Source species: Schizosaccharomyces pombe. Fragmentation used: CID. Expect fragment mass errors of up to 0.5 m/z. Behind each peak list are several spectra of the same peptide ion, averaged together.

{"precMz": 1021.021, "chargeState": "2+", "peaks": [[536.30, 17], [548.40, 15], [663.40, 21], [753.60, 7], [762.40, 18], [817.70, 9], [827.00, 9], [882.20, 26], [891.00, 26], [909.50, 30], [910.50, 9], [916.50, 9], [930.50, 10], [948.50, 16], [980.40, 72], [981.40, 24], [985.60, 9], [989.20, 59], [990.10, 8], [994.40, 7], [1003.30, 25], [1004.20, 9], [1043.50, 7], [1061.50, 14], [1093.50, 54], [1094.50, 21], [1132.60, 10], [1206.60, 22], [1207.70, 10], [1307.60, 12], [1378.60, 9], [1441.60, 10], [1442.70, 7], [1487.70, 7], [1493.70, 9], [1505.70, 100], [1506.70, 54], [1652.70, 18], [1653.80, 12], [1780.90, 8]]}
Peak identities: b4 536.30; y6 548.40; y7 663.40; y15++ 753.60; y8 762.40; y16++ 827.00; y17++ 891.00; y9 909.50; y9 iso1 910.50; b8-H2O 930.50; b8 948.50; y10 980.40; y10 iso1 981.40; b9-H2O 1043.50; b9 1061.50; y11 1093.50; y11 iso1 1094.50; b10 1132.60; y12 1206.60; y12 iso1 1207.70; y13 1307.60; b12 1378.60; y15-H2O 1487.70; b13 1493.70; y15 1505.70; y15 iso1 1506.70; y16 1652.70; y16 iso1 1653.80; y17 or b16 1780.90
Proposed peptides:
1. FIQM[Oxidation]PTTLLAM[Oxidation]VDSSIGGK, almost certain, 99%
PTMs: oxidation on M4 and oxidation on M11; Formula: C89H149N21O29S2; Share of listed intensity explained: 78%